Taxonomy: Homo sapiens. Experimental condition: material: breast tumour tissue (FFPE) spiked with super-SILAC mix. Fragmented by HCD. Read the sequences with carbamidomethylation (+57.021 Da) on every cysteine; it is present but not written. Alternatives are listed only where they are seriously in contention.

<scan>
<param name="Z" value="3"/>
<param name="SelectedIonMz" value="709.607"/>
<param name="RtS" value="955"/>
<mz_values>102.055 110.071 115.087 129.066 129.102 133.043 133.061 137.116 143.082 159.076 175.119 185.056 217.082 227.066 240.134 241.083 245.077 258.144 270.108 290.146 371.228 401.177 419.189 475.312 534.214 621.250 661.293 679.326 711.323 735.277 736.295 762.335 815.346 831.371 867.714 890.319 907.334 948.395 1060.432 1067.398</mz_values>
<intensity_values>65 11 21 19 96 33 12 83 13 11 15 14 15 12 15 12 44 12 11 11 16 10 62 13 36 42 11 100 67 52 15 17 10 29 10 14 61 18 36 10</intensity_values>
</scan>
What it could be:
- KLECNGENDCGDNSDERD, probability 99%
PTMs: only the fixed ones
Elemental formula: C78H123N27O39S2
Cleavages seen: 9 of 17
Protein match: Complement component C6 (C6, P13671)
Matched peaks:
- y2, 290.146
- y3, 419.189
- y4, 534.214
- y5, 621.250
- y6, 735.277
- y8, 907.334
- b3, 371.228
- b7, 831.371
- b9, 1060.432
- y3-H2O, 401.177
- y8-NH3, 890.319
- E immonium, 102.055
- C(cam) immonium, 133.043